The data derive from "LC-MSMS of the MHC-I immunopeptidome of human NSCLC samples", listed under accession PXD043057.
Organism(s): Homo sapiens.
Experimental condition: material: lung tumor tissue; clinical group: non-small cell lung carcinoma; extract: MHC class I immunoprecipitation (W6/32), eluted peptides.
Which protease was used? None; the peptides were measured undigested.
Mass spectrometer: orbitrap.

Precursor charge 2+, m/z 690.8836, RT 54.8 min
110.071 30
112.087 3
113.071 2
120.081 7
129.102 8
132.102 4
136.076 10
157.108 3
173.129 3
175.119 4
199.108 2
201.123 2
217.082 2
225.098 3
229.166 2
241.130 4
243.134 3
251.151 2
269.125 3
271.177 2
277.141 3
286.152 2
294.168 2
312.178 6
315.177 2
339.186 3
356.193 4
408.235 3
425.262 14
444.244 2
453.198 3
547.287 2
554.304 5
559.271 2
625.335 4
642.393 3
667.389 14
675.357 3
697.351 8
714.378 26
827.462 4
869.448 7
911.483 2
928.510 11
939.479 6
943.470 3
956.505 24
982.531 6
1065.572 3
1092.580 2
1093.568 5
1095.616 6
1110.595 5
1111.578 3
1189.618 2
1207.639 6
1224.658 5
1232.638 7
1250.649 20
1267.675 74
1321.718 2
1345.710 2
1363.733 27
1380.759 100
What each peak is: y1 = 132.102 | y3 = 425.262 | y4 = 554.304 | y5 = 667.389 | y7 = 869.448 | y8 = 982.531 | y9 = 1095.616 | y10 = 1224.658 | b2 = 286.152 | b6 = 714.378 | b7 = 827.462 | b8 = 956.505 | b9 = 1093.568 | b9^2 = 547.287 | b10^2 = 625.335 | y2-NH3 = 271.177 | y3-NH3 = 408.235 | y10-NH3 = 1207.639 | b2-NH3 = 269.125 | b6-NH3 = 697.351 | b8-NH3 = 939.479 | b10-NH3 = 1232.638 | a8 = 928.510 | a9 = 1065.572 | precursor = 1380.759 | Imm-H = 110.071 | Imm-R-NH3 = 112.087
Possible identities:
1) RELISDLEHRL [0.99]
Mods: none
Precursor mass error: +0.4 ppm
Backbone bonds with an ion: 9 of 10
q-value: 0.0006
Protein: Tripartite motif-containing protein 5 (TRIM5, Q9C035)
Taxon: Homo sapiens
Observed mass: 1379.753 Da
Order taken from the database: S5-D6